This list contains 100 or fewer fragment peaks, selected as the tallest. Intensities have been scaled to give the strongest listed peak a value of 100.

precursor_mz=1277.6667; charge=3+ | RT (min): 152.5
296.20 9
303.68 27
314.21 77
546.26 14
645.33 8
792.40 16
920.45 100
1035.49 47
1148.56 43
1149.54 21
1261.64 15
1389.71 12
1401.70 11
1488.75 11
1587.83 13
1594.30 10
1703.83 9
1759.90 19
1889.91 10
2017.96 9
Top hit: SILLSMGQTVDIIDTNIKEGDVVQIIDGAFVGQEGR
Conf.: 90%
Other contenders: none in contention
Monoisotopic mass: 3829.9772 Da | Bond coverage: 11 of 35 | Taxon: Streptococcus mutans
Explained peaks: 296.20 is b3-H2O+ | 314.21 is b3+ | 546.26 is y5+ | 645.33 is y6+ | 792.40 is y7+ | 920.45 is y9+ | 1035.49 is y10+ | 1148.56 is y11+ | 1261.64 is y12+ | 1389.71 is y13+ | 1587.83 is b15+ | 1759.90 is y17+

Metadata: The biological material was derived from Streptococcus mutans serotype C. Sample conditions: material: cytoplasmic membrane; medium: Terleckyj defined medium; genotype: wild type. Protease for the digest: trypsin. Run on Q Exactive HF.